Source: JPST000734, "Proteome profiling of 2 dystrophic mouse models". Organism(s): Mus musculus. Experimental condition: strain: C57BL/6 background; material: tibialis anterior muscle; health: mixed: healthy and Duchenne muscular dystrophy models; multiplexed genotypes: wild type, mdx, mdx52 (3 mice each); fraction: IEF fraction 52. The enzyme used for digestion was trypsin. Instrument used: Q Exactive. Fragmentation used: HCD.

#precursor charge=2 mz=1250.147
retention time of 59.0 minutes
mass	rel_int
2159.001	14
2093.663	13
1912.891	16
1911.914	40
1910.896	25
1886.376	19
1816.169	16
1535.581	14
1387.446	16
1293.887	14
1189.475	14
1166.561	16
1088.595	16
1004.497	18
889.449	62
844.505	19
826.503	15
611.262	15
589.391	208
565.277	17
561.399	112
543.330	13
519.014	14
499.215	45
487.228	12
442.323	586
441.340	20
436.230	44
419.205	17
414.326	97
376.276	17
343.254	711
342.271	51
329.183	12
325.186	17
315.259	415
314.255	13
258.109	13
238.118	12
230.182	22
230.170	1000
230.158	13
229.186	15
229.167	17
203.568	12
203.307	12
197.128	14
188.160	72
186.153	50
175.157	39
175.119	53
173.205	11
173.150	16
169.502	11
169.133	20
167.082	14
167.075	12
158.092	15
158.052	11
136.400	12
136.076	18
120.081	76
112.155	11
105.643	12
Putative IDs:
#1 (+229.16)-IVFPSANEVFYNPVQEFNR [99%]
Chemical formula: C114[13C]4H172N27[15N]O32 | Calculated mass: 2498.2797 Da | Cleavages seen: 9 of 18 | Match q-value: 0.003 | From protein: tRNA (guanine(26)-N(2))-dimethyltransferase (Trmt1, Q3TX08) | Location: 65-83 | Residues the ladder does not order: P4-A6, N7-F10, Y11-N12, P13-Q15, F17-N18
Fragment assignments:
120.081,imm. F
136.076,imm. Y
158.092,y1-NH3
169.133,int PV-CO
175.119,y1
197.128,int PV
230.170,whole tag
258.109,int QE
315.259,a1
325.186,int PVQ
343.254,b1
414.326,a2
419.205,y3-NH3
436.230,y3
442.323,b2
499.215,int PSANE
561.399,a3
565.277,y4
589.391,b3
826.503,b6-H2O
844.505,b6
889.449,y7
1166.561,y9
1910.896,y16
1911.914,y16 isotope